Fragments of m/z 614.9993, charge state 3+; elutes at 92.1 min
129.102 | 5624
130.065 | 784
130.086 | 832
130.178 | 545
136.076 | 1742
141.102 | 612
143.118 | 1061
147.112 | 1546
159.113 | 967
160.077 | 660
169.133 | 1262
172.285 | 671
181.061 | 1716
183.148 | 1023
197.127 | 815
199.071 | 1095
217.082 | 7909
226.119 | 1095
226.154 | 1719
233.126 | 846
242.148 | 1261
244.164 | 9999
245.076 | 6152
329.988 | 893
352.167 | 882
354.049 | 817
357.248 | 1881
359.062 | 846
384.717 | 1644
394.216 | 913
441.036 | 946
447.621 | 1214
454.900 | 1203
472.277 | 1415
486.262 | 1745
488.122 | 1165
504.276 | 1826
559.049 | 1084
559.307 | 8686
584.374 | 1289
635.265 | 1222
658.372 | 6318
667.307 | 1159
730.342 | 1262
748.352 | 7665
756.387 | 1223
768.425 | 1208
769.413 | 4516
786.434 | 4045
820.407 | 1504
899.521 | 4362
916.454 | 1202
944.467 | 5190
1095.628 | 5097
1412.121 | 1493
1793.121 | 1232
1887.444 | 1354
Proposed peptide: DEFDKLPVLQVSDLPK
Estimated confidence: 99%
Formula: C84H135N19O27
Precursor mass error: -0.8 ppm
Explained intensity: 73%
Bond coverage: 11 of 15
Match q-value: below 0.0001
Protein: Protein SAN1 (SAN1, P22470)
Location: 144-159
Species: Saccharomyces cerevisiae
Neutral mass: 1841.976 Da
Annotated peaks:
147.11,y(1)
244.16,y(2)
357.25,y(3)
472.28,y(4)
559.31,y(5)
658.37,y(6)
786.43,y(7)
899.52,y(8)
1095.63,y(10)
245.08,b(2)
635.27,b(5)
748.35,b(6)
944.47,b(8)
129.10,y(1)-H2O
130.09,y(1)-NH3
226.15,y(2)-H2O
768.43,y(7)-H2O
769.41,y(7)-NH3
384.72,y(7)-H2O++
730.34,b(6)-H2O
217.08,a(2)
169.13,internal-PV-CO
197.13,internal-PV
242.15,internal-LQ
504.28,internal-FDKL

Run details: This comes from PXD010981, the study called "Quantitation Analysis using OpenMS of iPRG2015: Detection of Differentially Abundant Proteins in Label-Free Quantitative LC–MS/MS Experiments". The sample originates from Saccharomyces cerevisiae. Sample details: strain: S288c (ATCC 204508); material: tryptic digest of whole cells with spiked-in protein digests; spike-in mixture: sample 1. The protein sample was treated with trypsin for digestion. Which instrument and fragmentation? Q Exactive and HCD.